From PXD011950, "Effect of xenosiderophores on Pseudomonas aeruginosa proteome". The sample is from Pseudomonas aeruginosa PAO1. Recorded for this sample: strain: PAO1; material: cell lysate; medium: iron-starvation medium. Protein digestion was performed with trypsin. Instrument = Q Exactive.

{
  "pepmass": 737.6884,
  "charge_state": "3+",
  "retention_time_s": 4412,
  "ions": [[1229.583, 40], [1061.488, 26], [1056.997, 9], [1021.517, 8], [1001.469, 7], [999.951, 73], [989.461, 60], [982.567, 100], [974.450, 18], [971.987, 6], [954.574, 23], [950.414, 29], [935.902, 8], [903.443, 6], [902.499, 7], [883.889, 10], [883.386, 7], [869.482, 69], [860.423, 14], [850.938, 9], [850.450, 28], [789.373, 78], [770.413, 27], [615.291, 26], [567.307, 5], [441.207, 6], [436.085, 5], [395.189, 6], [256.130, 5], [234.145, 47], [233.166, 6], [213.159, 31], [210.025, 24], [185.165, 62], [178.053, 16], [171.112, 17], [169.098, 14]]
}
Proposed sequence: VIVAEAYRESEETRGDGDSK
Estimated confidence: 90%
Not ruled out: none in contention
PTMs: none
Theoretical neutral mass: 2210.0451 Da
Matched intensity: 34%
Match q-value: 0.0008
From protein: Protein HflC (hflC, Q9HUM3)
Protein's organism: Pseudomonas aeruginosa
Neutral mass: 2210.043 Da
Order taken from the database: V1-I2, A4-R8, E9-D16, G17-D18, S19-K20
Fragment annotation: 185.165 = a2, 213.159 = b2, 234.145 = y2, 902.499 = b8, 903.443 = b16^2, 950.414 = y17^2, 989.461 = b18^2, 999.951 = y18^2
Likely also present: GSQVRLEVIPASNAPNDQTSK/3 at m/z 737.72, with 770.413 = b7, 789.373 = y7, 869.482 = b8, 974.450 = y9, 982.567 = b9, 1061.488 = y10